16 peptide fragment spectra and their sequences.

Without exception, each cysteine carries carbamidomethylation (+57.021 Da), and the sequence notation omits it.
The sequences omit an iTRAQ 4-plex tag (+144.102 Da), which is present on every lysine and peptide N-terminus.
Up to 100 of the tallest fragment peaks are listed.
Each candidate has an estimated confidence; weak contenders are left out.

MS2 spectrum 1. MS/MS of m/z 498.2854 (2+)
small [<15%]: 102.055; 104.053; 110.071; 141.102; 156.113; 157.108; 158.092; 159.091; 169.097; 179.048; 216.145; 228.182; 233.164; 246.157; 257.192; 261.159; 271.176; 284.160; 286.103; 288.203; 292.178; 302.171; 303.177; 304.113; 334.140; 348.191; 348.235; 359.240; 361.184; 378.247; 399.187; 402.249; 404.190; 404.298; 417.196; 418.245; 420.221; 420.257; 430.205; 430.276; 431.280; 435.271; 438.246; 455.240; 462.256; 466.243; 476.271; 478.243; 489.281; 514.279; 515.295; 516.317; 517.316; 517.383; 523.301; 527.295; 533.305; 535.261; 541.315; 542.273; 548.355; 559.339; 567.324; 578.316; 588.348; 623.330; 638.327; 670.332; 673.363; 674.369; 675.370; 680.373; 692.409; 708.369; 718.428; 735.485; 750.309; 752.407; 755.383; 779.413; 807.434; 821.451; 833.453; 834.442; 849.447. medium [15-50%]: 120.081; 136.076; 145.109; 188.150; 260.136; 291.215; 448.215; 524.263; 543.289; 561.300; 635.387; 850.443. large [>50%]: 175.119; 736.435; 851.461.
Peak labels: y1 175.119, y2 288.203, y3 435.271, y4 548.355, y5 635.387, y6 736.435, b1 260.136, b2 361.184, b3 448.215, b4 561.300, b5 708.369, b6 821.451, y1-H2O 157.108, y1-NH3 158.092, y2-NH3 271.176, y3-NH3 418.245, y6-H2O 718.428, b3-H2O 430.205, b4-H2O 543.289, a3 420.221, a4 533.305, a5 680.373, precursor-H2O²⁺ 489.281, TSL-H2O internal 284.160, TSL internal 302.171, SLF internal 348.191, immonium F 120.081, whole tag 145.109
Ranked matches:
* DTSLFLR | near certain, 99%
Modified residues: only the fixed ones | Chemical formula: C42[13C]3H74N11[15N]O13 | Precursor mass error: -0.7 ppm | Explained intensity: 43%

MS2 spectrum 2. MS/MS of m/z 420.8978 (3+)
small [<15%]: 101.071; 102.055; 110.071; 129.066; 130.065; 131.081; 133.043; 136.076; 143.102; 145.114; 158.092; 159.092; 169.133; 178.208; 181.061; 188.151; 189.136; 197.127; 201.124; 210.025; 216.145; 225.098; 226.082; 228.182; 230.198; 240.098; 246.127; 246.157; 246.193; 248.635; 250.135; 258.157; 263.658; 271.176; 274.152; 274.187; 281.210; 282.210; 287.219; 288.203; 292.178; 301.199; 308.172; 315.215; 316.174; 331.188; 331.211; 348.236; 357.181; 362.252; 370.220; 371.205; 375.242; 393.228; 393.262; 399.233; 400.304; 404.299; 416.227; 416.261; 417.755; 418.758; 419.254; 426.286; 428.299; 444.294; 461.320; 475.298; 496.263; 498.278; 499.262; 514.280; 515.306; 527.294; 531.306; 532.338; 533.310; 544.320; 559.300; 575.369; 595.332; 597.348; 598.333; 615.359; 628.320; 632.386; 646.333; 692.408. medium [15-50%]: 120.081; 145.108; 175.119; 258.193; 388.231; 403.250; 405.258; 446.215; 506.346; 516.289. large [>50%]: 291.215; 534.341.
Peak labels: y1 175.119, y2 288.203, y3 416.261, y4 544.320, y5 615.359, b1 331.188, b2 446.215, b3 559.300, b4 646.333, y1-NH3 158.092, y2-NH3 271.176, y3-NH3 399.233, y4-NH3 527.294, y5-NH3 598.333, b4-H2O 628.320, a3 531.306, immonium Q 101.071, immonium W 159.092, whole tag 145.108
Ranked matches:
* WDLSAQQIR | near certain, 99%
Modified residues: only the fixed ones | Chemical formula: C53[13C]3H89N16[15N]O16 | Precursor mass error: -2.3 ppm | Explained intensity: 21%

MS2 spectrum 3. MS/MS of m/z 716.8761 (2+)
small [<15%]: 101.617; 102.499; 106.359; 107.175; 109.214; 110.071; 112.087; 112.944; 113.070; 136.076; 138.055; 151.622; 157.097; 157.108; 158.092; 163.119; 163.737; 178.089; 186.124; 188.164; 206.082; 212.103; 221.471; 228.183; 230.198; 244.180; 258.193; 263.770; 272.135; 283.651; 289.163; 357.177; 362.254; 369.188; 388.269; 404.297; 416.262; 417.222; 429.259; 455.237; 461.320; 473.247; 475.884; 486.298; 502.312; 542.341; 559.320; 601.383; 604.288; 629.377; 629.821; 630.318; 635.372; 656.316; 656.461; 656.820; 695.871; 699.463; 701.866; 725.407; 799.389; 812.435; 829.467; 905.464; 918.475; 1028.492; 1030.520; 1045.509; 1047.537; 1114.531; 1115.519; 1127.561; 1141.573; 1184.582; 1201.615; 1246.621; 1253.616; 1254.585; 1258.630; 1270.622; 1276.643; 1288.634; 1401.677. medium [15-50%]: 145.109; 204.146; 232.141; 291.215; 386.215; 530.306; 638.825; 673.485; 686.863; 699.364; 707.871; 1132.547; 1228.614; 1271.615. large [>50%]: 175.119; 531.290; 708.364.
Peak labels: y1 175.119, y7 829.467, y11 1201.615, b1 232.141, b2 289.163, b3 386.215, b4 473.247, b5 604.288, b9 1047.537, b11 1258.630, b11²⁺ 629.821, y1-H2O 157.108, y1-NH3 158.092, y2-NH3 272.135, y3-NH3 369.188, y6-NH3 725.407, y7-NH3 812.435, y11-NH3 1184.582, b4-H2O 455.237, b9-NH3 1030.520, b10-NH3 1127.561, a1 204.146, precursor-H2O²⁺ 707.871, precursor-NH3²⁺ 708.364, immonium R-NH3 112.087, whole tag 145.109, b11²⁺ isotope 630.318
Ranked matches:
* SGPSMSSLRPNR | near certain, 99%
Modified residues: only the fixed ones | Chemical formula: C55[13C]3H101N20[15N]O19S | Precursor mass error: +0.2 ppm | Explained intensity: 37%

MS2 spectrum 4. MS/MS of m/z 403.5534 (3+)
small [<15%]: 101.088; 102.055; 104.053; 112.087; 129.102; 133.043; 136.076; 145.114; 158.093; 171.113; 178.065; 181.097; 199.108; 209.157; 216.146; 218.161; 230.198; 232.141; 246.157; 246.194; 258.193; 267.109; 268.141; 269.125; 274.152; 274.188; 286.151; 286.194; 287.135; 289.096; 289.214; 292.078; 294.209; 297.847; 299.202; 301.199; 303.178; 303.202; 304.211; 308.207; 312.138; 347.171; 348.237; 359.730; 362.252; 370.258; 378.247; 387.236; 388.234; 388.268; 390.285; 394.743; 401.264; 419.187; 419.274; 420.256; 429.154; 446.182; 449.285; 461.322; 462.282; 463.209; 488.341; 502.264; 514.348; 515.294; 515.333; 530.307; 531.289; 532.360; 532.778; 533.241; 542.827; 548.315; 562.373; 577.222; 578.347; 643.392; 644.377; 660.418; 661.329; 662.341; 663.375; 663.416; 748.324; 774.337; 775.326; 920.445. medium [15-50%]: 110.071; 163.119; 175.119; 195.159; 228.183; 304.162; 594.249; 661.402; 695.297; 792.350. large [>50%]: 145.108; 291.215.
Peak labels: y1 175.119, y2 303.178, y3 463.209, y4 594.249, y5 695.297, y6 792.350, b1²⁺ 209.157, b3²⁺ 308.207, y1-NH3 158.093, y2-NH3 286.151, y3-NH3 446.182, y4-NH3 577.222, y6-H2O 774.337, y6-NH3 775.326, b3-H2O²⁺ 299.202, immonium M 104.053, immonium R-NH3 112.087, immonium C(cam) 133.043, whole tag 145.108
Ranked matches:
* KPTMCQR | near certain, 99%
Modified residues: only the fixed ones | Chemical formula: C44[13C]6H89N15[15N]2O13S2 | Precursor mass error: -2.1 ppm | Explained intensity: 29%

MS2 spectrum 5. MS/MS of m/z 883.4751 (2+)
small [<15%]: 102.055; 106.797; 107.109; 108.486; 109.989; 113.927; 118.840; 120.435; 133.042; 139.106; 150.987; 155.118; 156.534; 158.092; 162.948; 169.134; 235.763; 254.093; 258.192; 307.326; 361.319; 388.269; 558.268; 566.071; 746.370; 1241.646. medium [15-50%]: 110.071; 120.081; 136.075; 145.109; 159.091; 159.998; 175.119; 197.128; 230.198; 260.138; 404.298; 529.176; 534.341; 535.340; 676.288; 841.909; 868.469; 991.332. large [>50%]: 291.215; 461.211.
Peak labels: y1 291.215, y2 404.298, y3 535.340, y6 868.469, b3 461.211, b4 558.268, immonium F 120.081, whole tag 145.109
Ranked matches:
* SNDPVAVAFADMLK | very likely, 90%
Modified residues: only the fixed ones | Chemical formula: C73[13C]6H128N18[15N]2O23S | Precursor mass error: +1.8 ppm | Explained intensity: 37%

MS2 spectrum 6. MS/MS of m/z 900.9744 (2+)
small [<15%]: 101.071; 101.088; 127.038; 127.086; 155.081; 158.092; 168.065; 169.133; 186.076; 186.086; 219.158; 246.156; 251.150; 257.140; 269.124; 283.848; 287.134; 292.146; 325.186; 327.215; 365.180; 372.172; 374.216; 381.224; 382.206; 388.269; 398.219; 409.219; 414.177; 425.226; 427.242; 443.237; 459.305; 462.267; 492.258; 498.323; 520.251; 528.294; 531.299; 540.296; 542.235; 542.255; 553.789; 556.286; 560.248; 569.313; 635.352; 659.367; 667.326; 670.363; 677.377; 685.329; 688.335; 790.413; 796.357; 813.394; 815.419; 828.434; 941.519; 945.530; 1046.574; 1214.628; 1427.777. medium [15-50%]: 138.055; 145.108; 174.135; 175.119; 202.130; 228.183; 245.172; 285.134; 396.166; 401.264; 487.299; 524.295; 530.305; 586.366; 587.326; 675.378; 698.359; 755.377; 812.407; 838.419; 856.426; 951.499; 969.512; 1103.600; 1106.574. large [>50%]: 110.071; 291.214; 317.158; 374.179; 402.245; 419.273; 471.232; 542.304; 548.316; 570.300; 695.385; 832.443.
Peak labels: y1 291.214, y2 419.273, y3 548.316, y4 695.385, y5 832.443, y6 945.530, y7 1046.574, y8 1103.600, y11 1427.777, b1 202.130, b2 317.158, b3 374.179, b4 471.232, b5 570.300, b6 698.359, b7 755.377, b8 856.426, b9 969.512, b10 1106.574, b10²⁺ 553.789, y2-H2O 401.264, y2-NH3 402.245, y3-H2O 530.305, y4-H2O 677.377, y5-NH3 815.419, y9-NH3 1214.628, b8-H2O 838.419, b9-H2O 951.499, a1 174.135, a4 443.237, a5 542.304, a6 670.363, a8 828.434, a9 941.519, GP-CO internal 127.086, GP internal 155.081, QG-CO internal 158.092, QG internal 186.086, IH internal 251.150, HF-CO internal 257.140, QGT-H2O internal 269.124, HF internal 285.134, QGT internal 287.134, PVQ internal 325.186, GPVQ internal 382.206, HFE-H2O internal 396.166, IHF internal 398.219, GTIH internal 409.219, HFE internal 414.177, HFEQ internal 542.235, immonium Q 101.071, immonium H 110.071, whole tag 145.108
Ranked matches:
* GDGPVQGTIHFEQK | near certain, 99%
Modified residues: only the fixed ones | Chemical formula: C74[13C]6H125N21[15N]2O24 | Precursor mass error: -3.7 ppm | Explained intensity: 76%

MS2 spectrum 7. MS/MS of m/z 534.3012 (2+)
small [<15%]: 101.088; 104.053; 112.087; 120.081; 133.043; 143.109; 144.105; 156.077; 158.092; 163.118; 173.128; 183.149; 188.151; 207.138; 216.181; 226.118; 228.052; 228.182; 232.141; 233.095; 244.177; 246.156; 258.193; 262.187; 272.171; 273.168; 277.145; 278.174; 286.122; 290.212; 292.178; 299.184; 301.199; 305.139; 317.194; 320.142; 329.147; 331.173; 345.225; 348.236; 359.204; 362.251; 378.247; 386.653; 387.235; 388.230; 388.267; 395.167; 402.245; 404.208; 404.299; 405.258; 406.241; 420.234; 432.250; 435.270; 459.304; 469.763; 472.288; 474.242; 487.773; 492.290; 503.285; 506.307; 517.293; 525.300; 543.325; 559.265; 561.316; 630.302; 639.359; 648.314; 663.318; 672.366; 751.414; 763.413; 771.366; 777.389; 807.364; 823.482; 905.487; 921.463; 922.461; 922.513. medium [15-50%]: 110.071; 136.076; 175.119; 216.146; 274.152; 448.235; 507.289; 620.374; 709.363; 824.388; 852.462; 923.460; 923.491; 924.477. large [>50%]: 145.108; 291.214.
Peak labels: y1 291.214, y2 406.241, y3 507.289, y4 620.374, y5 751.414, y6 852.462, b1 216.146, b2 317.194, b3 448.235, b4 561.316, b6 777.389, y2-H2O 388.230, b2-H2O 299.184, a1 188.151, precursor-H2O²⁺ 525.300, immonium M 104.053, whole tag 145.108
Ranked matches:
* ATMLTDK | near certain, 99%
Modified residues: only the fixed ones | Chemical formula: C40[13C]6H82N10[15N]2O14S | Precursor mass error: -5.4 ppm | Explained intensity: 33%

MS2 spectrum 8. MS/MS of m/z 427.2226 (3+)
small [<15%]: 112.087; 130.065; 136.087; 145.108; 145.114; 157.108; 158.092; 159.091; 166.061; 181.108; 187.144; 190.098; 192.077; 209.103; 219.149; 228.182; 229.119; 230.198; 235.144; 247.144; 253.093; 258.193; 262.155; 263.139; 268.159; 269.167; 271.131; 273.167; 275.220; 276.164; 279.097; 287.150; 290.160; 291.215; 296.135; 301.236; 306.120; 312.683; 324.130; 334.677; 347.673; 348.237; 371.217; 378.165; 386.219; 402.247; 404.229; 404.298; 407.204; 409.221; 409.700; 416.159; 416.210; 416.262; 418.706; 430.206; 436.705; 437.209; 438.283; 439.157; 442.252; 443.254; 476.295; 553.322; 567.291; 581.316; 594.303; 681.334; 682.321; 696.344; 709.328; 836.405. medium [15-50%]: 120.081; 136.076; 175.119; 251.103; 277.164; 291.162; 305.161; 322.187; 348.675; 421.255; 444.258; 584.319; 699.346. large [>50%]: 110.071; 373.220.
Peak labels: y1 175.119, y2 322.187, y3 421.255, y4 584.319, y5 699.346, y6 836.405, y6²⁺ 418.706, b1 258.193, b2 373.220, b3 444.258, b4 581.316, b4²⁺ 291.162, b5 696.344, b5²⁺ 348.675, b6²⁺ 430.206, y1-H2O 157.108, y1-NH3 158.092, y2-NH3 305.161, y3-NH3 404.229, y4-NH3 567.291, y5-H2O 681.334, y5-NH3 682.321, y6-H2O²⁺ 409.700, a1 230.198, a3 416.262, a4 553.322, AH-CO internal 181.108, AH internal 209.103, VF-CO internal 219.149, YV-CO internal 235.144, VF internal 247.144, DY-CO internal 251.103, HD internal 253.093, YV internal 263.139, DY internal 279.097, DAH internal 324.130, DYV internal 378.165, HDY internal 416.159, DAHD internal 439.157, immonium H 110.071, immonium R-NH3 112.087, immonium F 120.081, immonium Y 136.076, whole tag 145.108
Ranked matches:
* IDAHDYVFR | near certain, 99%
Modified residues: only the fixed ones | Chemical formula: C56[13C]3H86N15[15N]O16 | Precursor mass error: -1.5 ppm | Explained intensity: 81%

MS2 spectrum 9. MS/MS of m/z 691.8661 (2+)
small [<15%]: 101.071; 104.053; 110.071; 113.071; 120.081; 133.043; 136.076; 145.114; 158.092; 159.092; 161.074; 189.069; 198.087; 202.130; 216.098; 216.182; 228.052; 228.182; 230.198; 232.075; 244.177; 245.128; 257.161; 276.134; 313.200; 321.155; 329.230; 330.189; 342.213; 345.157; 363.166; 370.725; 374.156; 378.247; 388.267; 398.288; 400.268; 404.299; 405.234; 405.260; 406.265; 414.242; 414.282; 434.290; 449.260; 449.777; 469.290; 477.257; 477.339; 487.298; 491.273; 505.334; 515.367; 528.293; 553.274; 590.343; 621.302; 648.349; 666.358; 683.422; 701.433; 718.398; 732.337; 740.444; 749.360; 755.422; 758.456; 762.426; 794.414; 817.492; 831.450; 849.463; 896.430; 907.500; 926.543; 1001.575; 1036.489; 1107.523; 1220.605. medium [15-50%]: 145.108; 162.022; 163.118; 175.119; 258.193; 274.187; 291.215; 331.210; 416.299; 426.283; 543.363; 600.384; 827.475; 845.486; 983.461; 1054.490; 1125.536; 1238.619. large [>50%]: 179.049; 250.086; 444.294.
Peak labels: y1 175.119, y2 274.187, y5 621.302, y6 749.360, y7 896.430, y8 983.461, y9 1054.490, y10 1125.536, b1 258.193, b2 329.230, b3 400.268, b4 487.298, b6 762.426, b7 849.463, y1-NH3 158.092, y2-NH3 257.161, y6-NH3 732.337, y9-H2O 1036.489, y10-H2O 1107.523, b4-H2O 469.290, b7-H2O 831.450, a1 230.198, SFQ-H2O internal 345.157, SFQ internal 363.166, immonium Q 101.071, immonium M 104.053, immonium F 120.081, whole tag 145.108
Ranked matches:
* LAASFQSMEVR | near certain, 99%
Modified residues: only the fixed ones | Chemical formula: C57[13C]3H99N16[15N]O18S | Precursor mass error: +2.2 ppm | Explained intensity: 28%

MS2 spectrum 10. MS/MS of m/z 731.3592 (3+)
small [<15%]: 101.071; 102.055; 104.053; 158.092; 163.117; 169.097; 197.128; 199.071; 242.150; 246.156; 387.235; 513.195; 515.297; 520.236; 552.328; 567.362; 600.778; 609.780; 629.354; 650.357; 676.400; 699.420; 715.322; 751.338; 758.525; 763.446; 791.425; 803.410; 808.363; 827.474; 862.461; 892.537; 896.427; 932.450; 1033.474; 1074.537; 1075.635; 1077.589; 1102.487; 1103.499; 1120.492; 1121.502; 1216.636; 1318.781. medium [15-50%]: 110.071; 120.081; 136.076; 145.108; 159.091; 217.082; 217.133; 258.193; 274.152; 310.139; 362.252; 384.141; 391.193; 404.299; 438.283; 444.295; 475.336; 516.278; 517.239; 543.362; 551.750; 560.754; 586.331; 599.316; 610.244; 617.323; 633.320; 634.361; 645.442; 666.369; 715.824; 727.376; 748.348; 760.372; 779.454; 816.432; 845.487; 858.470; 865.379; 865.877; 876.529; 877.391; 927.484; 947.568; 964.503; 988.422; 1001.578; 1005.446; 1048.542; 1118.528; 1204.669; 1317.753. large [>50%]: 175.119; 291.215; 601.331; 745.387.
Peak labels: y1 175.119, y3 391.193, y4 520.236, y5 633.320, y6 748.348, y7 877.391, y8 1005.446, y9 1118.528, b1 274.152, b2 387.235, b3 516.278, b4 617.323, b5 745.387, b6 858.470, b8 1074.537, y1-NH3 158.092, y8-NH3 988.422, b4-H2O 599.316, b5-H2O 727.376, b7-H2O 927.484, a1 246.156, immonium Q 101.071, immonium E 102.055, whole tag 145.108
Ranked matches:
* ELETQISELQEDLESER | near certain, 99%
Modified residues: only the fixed ones | Chemical formula: C88[13C]3H150N23[15N]O38 | Precursor mass error: -2.6 ppm | Explained intensity: 31%

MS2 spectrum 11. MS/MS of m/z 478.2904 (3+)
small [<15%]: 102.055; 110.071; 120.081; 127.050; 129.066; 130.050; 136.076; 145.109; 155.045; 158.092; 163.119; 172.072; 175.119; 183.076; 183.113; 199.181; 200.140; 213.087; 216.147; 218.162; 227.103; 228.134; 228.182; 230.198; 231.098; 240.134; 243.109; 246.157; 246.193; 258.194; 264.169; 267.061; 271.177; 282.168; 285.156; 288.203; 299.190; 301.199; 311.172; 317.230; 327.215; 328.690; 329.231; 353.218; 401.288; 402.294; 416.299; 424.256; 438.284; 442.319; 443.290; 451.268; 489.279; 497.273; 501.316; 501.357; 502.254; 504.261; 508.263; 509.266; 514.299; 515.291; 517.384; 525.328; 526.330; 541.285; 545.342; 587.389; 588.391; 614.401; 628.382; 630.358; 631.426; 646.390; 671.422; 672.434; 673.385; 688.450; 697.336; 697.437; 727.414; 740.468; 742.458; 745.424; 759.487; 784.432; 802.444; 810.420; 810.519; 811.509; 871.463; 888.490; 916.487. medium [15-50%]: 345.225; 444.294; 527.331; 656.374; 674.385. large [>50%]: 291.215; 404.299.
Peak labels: y1 291.215, y2 404.299, y3 517.384, y4 631.426, y5 688.450, y6 759.487, b1 246.157, b2 345.225, b3 444.294, b4 545.342, b5 674.385, b6 745.424, b7 802.444, b8 916.487, y4-NH3 614.401, y5-NH3 671.422, y6-NH3 742.458, b2-H2O 327.215, b4-H2O 527.331, b5-H2O 656.374, b6-H2O 727.414, b7-H2O 784.432, a1 218.162, a2 317.230, a3 416.299, a5 646.390, a8 888.490, AG internal 129.066, GN internal 172.072, NL-CO internal 200.140, TE-H2O internal 213.087, NL internal 228.134, TE internal 231.098, AGN internal 243.109, GNL internal 285.156, immonium E 102.055, whole tag 145.109
Ranked matches:
* TVVTEAGNLLK | near certain, 99%
Modified residues: only the fixed ones | Chemical formula: C58[13C]6H113N15[15N]2O19 | Precursor mass error: -3.3 ppm | Explained intensity: 73%

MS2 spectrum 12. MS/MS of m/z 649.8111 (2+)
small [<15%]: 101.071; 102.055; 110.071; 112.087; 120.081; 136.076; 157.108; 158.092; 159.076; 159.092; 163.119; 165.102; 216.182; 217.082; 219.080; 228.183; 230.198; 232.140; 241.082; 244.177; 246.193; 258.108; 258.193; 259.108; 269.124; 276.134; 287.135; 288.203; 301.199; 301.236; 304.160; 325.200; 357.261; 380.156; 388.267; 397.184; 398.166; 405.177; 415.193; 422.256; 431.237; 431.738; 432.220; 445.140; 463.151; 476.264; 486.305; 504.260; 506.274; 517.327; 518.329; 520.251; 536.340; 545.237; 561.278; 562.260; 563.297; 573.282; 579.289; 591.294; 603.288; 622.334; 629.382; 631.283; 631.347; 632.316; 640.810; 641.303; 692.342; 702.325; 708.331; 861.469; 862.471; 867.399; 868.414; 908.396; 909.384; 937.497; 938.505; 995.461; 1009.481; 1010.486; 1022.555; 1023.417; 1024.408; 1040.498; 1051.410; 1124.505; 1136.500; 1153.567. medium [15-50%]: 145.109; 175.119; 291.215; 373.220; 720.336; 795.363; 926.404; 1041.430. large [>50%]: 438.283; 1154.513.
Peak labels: y1 175.119, y2 304.160, y3 432.220, y4 579.289, y5 708.331, y6 795.363, y7 926.404, y8 1041.430, b1 258.193, b2 373.220, b3 504.260, b4 591.294, b5 720.336, b6 867.399, b7 995.461, b8 1124.505, y1-H2O 157.108, y1-NH3 158.092, y2-NH3 287.135, y3-NH3 415.193, y4-H2O 561.278, y4-NH3 562.260, y7-H2O 908.396, y7-NH3 909.384, y8-H2O 1023.417, y8-NH3 1024.408, b4-H2O 573.282, b5-H2O 702.325, a1 230.198, a3 476.264, a4 563.297, a5 692.342, precursor-H2O²⁺ 640.810, precursor-NH3²⁺ 641.303, SE internal 217.082, MS internal 219.080, QE internal 258.108, FQ internal 276.134, EFQ internal 405.177, DMSE internal 463.151, immonium Q 101.071, immonium E 102.055, immonium R-NH3 112.087, immonium F 120.081, whole tag 145.109
Ranked matches:
* LDMSEFQER | near certain, 99%
Modified residues: only the fixed ones | Chemical formula: C52[13C]3H87N14[15N]O19S | Precursor mass error: -1.4 ppm | Explained intensity: 51%

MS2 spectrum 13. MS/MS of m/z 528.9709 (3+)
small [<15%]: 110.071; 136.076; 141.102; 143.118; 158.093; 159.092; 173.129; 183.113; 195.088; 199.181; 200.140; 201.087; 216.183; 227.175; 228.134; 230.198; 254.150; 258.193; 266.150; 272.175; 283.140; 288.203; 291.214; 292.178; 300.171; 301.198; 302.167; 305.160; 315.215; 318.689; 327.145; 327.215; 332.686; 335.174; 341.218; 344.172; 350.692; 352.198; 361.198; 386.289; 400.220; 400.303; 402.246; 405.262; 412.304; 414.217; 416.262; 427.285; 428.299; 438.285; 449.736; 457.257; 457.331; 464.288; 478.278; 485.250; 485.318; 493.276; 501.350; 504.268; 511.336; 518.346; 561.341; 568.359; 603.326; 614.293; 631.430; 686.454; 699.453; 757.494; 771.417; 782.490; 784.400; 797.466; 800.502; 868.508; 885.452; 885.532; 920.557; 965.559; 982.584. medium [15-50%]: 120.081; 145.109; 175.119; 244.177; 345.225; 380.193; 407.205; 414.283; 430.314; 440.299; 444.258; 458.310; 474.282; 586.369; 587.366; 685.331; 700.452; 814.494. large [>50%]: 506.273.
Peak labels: y1 175.119, y2 361.198, y3 474.282, y4 587.366, y5 700.452, y6 814.494, y7 885.532, y8 982.584, b1 292.178, b2 407.205, b3 506.273, b4 603.326, b6 771.417, b7 885.452, y1-NH3 158.093, y2-NH3 344.172, y3-NH3 457.257, y6-NH3 797.466, y7-NH3 868.508, y8-NH3 965.559, a3 478.278, LI-CO internal 199.181, NL-CO internal 200.140, LI internal 227.175, NL internal 228.134, PPA internal 266.150, LW-CO internal 272.175, PAN internal 283.140, LW internal 300.171, NLI internal 341.218, PPAN internal 380.193, PPANL internal 493.276, immonium F 120.081, immonium W 159.092, whole tag 145.109
Ranked matches:
* FDVPPANLILWR | near certain, 99%
Modified residues: only the fixed ones | Chemical formula: C74[13C]3H117N18[15N]O17 | Precursor mass error: -2.3 ppm | Explained intensity: 48%

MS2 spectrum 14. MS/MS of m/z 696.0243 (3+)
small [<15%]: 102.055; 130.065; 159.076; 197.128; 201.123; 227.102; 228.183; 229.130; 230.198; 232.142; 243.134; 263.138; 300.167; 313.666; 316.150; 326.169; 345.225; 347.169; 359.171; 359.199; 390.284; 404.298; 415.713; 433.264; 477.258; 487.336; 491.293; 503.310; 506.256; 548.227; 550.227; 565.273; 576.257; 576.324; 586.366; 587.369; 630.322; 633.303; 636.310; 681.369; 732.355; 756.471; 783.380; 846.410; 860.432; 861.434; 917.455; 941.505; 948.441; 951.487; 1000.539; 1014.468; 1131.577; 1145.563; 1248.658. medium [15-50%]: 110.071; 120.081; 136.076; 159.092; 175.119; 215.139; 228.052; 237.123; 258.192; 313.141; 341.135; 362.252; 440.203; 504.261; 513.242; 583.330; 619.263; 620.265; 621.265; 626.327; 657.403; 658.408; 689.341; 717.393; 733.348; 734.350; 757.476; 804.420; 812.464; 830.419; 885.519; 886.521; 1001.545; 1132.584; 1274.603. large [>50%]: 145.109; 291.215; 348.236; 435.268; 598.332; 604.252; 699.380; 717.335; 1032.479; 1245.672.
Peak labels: y1 291.215, y2 348.236, y3 435.268, y4 598.332, y5 699.380, y6 812.464, y7 941.505, b2 347.169, b4 604.252, b5 717.335, b6 830.419, b7 917.455, b8 1032.479, b9 1145.563, b10 1274.603, y5-H2O 681.369, b8-H2O 1014.468, a1 232.142, a4 576.257, a5 689.341, LSD internal 316.150, immonium E 102.055, immonium Y 136.076, whole tag 145.109
Ranked matches:
* DSPCLLSDLEITYSGK | near certain, 99%
Modified residues: only the fixed ones | Chemical formula: C85[13C]6H148N20[15N]2O31S | Precursor mass error: -1.6 ppm | Explained intensity: 43%

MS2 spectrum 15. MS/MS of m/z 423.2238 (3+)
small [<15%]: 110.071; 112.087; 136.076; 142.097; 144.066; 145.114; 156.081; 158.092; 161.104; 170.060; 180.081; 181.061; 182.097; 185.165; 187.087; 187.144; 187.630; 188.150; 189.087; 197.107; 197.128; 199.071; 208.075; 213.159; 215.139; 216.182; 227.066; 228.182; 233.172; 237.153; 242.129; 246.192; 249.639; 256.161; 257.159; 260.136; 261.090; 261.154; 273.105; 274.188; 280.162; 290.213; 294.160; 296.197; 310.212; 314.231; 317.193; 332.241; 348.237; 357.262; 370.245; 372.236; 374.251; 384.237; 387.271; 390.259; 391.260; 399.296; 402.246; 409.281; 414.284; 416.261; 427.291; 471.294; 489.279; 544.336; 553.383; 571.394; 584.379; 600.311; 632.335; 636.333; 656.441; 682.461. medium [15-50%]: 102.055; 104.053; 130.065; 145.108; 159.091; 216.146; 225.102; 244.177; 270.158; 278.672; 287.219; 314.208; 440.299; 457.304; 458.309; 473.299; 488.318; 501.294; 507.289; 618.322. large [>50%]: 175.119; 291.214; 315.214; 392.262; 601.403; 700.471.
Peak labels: y1 291.214, y2 392.262, y3 507.289, y4 636.333, b1 216.146, b2 315.214, b3 501.294, b4 632.335, y1-NH3 274.188, y2-H2O 374.251, y2-H2O²⁺ 187.630, y3-H2O 489.279, y4-H2O 618.322, a1 188.150, a2 287.219, a3 473.299, immonium E 102.055, immonium M 104.053, immonium W 159.091, whole tag 145.108
Ranked matches:
* AVWMEDTK | near certain, 99%
Modified residues: only the fixed ones | Chemical formula: C51[13C]6H90N12[15N]2O16S | Precursor mass error: -2.1 ppm | Explained intensity: 43%

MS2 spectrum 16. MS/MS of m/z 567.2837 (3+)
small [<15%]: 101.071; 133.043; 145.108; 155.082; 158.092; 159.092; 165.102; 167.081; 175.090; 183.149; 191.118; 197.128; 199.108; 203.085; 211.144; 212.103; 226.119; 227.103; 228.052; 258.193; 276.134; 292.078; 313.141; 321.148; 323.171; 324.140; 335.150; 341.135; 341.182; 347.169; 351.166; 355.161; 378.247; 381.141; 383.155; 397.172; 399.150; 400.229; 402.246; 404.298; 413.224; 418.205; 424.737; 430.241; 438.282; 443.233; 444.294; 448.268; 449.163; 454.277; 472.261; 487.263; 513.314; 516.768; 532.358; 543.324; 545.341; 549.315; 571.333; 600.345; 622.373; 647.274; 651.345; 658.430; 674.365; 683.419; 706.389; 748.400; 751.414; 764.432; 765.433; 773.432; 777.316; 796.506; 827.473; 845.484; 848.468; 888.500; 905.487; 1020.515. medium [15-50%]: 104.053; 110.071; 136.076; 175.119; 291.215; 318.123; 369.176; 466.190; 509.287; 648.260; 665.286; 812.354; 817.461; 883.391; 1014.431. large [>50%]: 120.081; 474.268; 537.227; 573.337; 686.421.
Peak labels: y1 175.119, y2 335.150, y3 466.190, y4 537.227, y5 665.286, y6 812.354, y7 883.391, y8 1014.431, b1 258.193, b3 474.268, b4 573.337, b5 686.421, b6 817.461, b7 888.500, y1-NH3 158.092, y2-NH3 318.123, y3-NH3 449.163, y5-NH3 648.260, a4 545.341, a5 658.430, MA-CO internal 175.090, MA internal 203.085, FQ internal 276.134, MC internal 292.078, AFQ internal 347.169, AFQA internal 418.205, immonium Q 101.071, immonium M 104.053, immonium F 120.081, immonium C(cam) 133.043, whole tag 145.108
Ranked matches:
* ITDVIMAFQAMCR | near certain, 99%
Modified residues: only the fixed ones | Chemical formula: C70[13C]3H122N19[15N]O20S3 | Precursor mass error: -5.0 ppm | Explained intensity: 59%

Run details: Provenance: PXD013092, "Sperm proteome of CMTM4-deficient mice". The sample was sourced from Mus musculus. Digestion enzyme: trypsin. Mass spectrometer used: Q Exactive.